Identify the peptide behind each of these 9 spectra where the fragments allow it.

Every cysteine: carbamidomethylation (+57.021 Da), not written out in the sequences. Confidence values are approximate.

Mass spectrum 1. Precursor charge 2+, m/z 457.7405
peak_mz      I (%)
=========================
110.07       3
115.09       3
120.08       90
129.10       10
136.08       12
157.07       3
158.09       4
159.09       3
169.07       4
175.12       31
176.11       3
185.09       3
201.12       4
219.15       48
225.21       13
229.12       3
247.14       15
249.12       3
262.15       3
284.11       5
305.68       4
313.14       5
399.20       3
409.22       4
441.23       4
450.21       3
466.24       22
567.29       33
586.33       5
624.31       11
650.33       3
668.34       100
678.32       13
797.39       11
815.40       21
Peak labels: [(175.12, "y1"), (262.15, "y2"), (409.22, "y3"), (466.24, "y4"), (567.29, "y5"), (668.34, "y6"), (815.40, "y7"), (247.14, "b2"), (158.09, "y1-NH3"), (650.33, "y6-H2O"), (797.39, "y7-H2O"), (399.20, "y7-H2O++"), (219.15, "a2"), (249.12, "int FT"), (120.08, "immonium F")]
ID: VFTTGFSR
Reliability: 99%

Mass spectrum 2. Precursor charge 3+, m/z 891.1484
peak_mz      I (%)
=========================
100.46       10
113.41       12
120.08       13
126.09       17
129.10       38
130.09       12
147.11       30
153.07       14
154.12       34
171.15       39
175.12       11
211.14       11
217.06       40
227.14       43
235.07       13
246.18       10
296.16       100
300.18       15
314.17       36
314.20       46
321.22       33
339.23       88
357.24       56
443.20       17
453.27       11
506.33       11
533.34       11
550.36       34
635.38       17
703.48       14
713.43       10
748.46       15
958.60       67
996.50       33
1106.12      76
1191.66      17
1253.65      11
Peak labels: [(147.11, "y1"), (246.18, "y2"), (506.33, "y4"), (635.38, "y5"), (748.46, "y6"), (958.60, "y8"), (1106.12, "y19++"), (227.14, "b2"), (314.17, "b3"), (129.10, "y1-H2O"), (130.09, "y1-NH3"), (296.16, "b3-H2O"), (443.20, "b4-H2O"), (211.14, "int PL"), (217.06, "int SM[Oxidation]-H2O"), (235.07, "int SM[Oxidation]"), (453.27, "int EPLI"), (713.43, "int PLIELF"), (120.08, "immonium F")]
ID: [Acetyl]-ALSM[Oxidation]PLNGLKEEDKEPLIELFVK
Reliability: 90%

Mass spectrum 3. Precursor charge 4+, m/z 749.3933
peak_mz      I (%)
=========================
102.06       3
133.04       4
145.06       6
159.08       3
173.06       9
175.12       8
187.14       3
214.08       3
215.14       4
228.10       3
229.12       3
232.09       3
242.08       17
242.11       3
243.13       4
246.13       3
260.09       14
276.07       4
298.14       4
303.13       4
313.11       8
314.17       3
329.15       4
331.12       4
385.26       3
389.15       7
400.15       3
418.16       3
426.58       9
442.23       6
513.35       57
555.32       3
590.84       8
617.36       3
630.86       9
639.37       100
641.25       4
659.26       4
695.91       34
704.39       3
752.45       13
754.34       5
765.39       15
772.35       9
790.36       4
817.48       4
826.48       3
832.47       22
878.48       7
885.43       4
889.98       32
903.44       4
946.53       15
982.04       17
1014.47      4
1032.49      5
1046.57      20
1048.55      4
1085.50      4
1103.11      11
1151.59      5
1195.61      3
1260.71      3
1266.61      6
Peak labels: [(175.12, "y1"), (385.26, "y3"), (513.35, "y4"), (826.48, "y7"), (590.84, "y10++"), (639.37, "y11++"), (426.58, "y11+++"), (695.91, "y12++"), (752.45, "y13++"), (832.47, "y14++"), (555.32, "y14+++"), (889.98, "y15++"), (946.53, "y16++"), (982.04, "y17++"), (1046.57, "y18++"), (1103.11, "y19++"), (1260.71, "y22++"), (173.06, "b2"), (260.09, "b3"), (331.12, "b4"), (418.16, "b5"), (790.36, "b9"), (903.44, "b10"), (1032.49, "b11"), (630.86, "y11-NH3++"), (242.08, "b3-H2O"), (313.11, "b4-H2O"), (400.15, "b5-H2O"), (659.26, "b8-H2O"), (772.35, "b9-H2O"), (885.43, "b10-H2O"), (1014.47, "b11-H2O"), (1085.50, "b12-H2O"), (145.06, "a2"), (232.09, "a3"), (303.13, "a4"), (159.08, "int SA"), (187.14, "int TL-CO"), (215.14, "int TL"), (229.12, "int LD"), (243.13, "int LE"), (276.07, "int DC"), (314.17, "int LEA"), (389.15, "int LDC"), (442.23, "int PTDK"), (102.06, "immonium E"), (133.04, "immonium C(cam)")]
ID: DGSASGTTLLEALDCILPPTRPTDKPLR
Reliability: 99%

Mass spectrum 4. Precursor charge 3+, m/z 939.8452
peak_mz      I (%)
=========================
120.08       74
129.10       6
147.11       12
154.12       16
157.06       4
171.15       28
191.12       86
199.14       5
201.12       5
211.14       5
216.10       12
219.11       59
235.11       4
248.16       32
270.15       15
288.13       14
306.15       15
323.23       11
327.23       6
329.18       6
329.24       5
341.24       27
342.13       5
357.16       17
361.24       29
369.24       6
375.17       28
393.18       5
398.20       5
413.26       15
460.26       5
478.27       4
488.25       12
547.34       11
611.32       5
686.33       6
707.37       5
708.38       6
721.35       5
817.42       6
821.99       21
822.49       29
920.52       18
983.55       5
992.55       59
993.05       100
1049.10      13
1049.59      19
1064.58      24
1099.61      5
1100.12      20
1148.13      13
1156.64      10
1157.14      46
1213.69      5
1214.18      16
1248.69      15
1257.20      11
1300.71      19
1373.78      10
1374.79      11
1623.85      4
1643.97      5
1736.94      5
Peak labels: [(147.11, "y1"), (248.16, "y2"), (361.24, "y3"), (547.34, "y5"), (707.37, "y6"), (1064.58, "y9"), (1373.78, "y12"), (821.99, "y14++"), (992.55, "y17++"), (1049.10, "y18++"), (1099.61, "y19++"), (1156.64, "y20++"), (219.11, "b2"), (306.15, "b3"), (393.18, "b4"), (721.35, "b7"), (129.10, "y1-H2O"), (983.55, "y17-H2O++"), (1148.13, "y20-NH3++"), (288.13, "b3-H2O"), (375.17, "b4-H2O"), (488.25, "b5-H2O"), (191.12, "a2"), (201.12, "int SL"), (211.14, "int LP"), (216.10, "int NT"), (235.11, "int FS"), (329.18, "int LNT"), (342.13, "int PED"), (611.32, "int PEDLR"), (120.08, "immonium F"), (822.49, "y14++ M+1"), (993.05, "y17++ M+1"), (1049.59, "y18++ M+1"), (1374.79, "y12 M+1")]
ID: AFSSLNTLPEDLRPIVPLFCSVLTK
Reliability: 99%

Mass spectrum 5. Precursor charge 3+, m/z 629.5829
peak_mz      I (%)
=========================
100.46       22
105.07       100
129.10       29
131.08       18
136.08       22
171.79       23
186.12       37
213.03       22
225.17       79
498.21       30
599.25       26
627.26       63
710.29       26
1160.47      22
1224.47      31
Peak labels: [(498.21, "y3"), (627.26, "y4"), (1224.47, "y9"), (710.29, "y5-CH4SO"), (1160.47, "y9-CH4SO"), (136.08, "immonium Y")]
ID: SCTEGKGEYTM[Oxidation]EYCR
Reliability: 60%

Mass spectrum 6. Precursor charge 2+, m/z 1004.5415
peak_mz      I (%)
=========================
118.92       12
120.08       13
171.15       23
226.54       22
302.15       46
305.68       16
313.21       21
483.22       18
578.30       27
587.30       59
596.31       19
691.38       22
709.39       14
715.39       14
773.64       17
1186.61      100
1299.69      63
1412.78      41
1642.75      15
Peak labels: [(587.30, "y5"), (715.39, "y6"), (1186.61, "y12"), (1299.69, "y13"), (1412.78, "y14"), (483.22, "b4"), (596.31, "b5"), (709.39, "b6"), (302.15, "b3-H2O"), (578.30, "b5-H2O"), (691.38, "b6-H2O"), (120.08, "immonium F")]
ID: ATFYLLIGSANAAKPDLDK
Reliability: 90%

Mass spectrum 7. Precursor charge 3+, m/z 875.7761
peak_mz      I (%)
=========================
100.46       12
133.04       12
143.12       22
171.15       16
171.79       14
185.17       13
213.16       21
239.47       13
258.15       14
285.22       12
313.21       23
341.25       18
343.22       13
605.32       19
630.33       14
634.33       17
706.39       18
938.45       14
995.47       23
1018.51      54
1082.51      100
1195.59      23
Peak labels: [(605.32, "y5"), (938.45, "y8"), (995.47, "y9"), (1082.51, "y10"), (1195.59, "y11"), (213.16, "b2"), (630.33, "b6"), (258.15, "y2-H2O"), (1018.51, "y10-CH4SO"), (185.17, "a2"), (133.04, "immonium C(cam)")]
ID: IVCSGLLQASSSNLISGSVM[Oxidation]SIEEK
Reliability: 90%

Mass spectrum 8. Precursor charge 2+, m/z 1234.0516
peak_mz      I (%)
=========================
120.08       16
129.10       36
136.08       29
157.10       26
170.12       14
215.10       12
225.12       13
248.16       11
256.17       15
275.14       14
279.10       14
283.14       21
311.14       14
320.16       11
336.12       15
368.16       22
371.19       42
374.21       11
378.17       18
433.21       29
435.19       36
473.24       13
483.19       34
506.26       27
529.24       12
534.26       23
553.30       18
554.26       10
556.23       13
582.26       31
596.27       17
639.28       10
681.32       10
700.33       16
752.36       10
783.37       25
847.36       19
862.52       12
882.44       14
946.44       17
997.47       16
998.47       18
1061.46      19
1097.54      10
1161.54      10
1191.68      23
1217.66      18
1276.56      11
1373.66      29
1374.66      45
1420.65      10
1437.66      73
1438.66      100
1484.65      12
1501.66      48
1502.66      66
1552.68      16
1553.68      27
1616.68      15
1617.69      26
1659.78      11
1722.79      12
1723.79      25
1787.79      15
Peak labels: [(248.16, "y2"), (553.30, "y5"), (700.33, "y6"), (847.36, "y7"), (946.44, "y8"), (1061.46, "y9"), (1501.66, "y13"), (1616.68, "y14"), (157.10, "b2"), (256.17, "b3"), (371.19, "b4"), (534.26, "b5"), (681.32, "b6"), (783.37, "y7-CH4SO"), (882.44, "y8-CH4SO"), (997.47, "y9-CH4SO"), (1437.66, "y13-CH4SO"), (1552.68, "y14-CH4SO"), (1722.79, "y16-CH4SO"), (129.10, "a2"), (506.26, "a5"), (368.16, "int YFG"), (378.17, "int VDY"), (433.21, "int FGLD"), (483.19, "int DYFG"), (556.23, "int PEDVD"), (120.08, "immonium F"), (136.08, "immonium Y"), (998.47, "y9-CH4SO M+1"), (1438.66, "y13-CH4SO M+1"), (1502.66, "y13 M+1"), (1553.68, "y14-CH4SO M+1"), (1617.69, "y14 M+1")]
ID: GVVDYFGLDPEDVDVM[Oxidation]M[Oxidation]GTFTK
Reliability: 99%

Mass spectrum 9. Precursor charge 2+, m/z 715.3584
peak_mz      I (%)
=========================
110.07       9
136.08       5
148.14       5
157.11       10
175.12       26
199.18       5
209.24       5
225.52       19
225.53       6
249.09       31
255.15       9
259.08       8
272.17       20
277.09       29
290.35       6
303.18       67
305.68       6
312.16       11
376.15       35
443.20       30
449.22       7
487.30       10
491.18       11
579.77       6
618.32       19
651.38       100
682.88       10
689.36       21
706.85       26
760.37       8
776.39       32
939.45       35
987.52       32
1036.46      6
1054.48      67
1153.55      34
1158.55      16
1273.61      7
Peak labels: [(175.12, "y1"), (272.17, "y2"), (987.52, "y8"), (1273.61, "y11"), (443.20, "b4"), (760.37, "b7"), (449.22, "b8++"), (1158.55, "b10"), (579.77, "b10++"), (157.11, "y1-H2O"), (255.15, "y2-NH3"), (706.85, "precursor-NH3++"), (110.07, "immonium H")]
ID: RGNDVAFHFNPR
Reliability: 99%

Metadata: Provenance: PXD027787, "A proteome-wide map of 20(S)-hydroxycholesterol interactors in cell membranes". Sampled organism(s): Mus musculus. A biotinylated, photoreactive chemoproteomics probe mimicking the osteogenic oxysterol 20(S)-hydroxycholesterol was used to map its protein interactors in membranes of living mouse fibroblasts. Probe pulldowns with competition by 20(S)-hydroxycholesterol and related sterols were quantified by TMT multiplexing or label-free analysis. Protease: trypsin. Fragmented using HCD.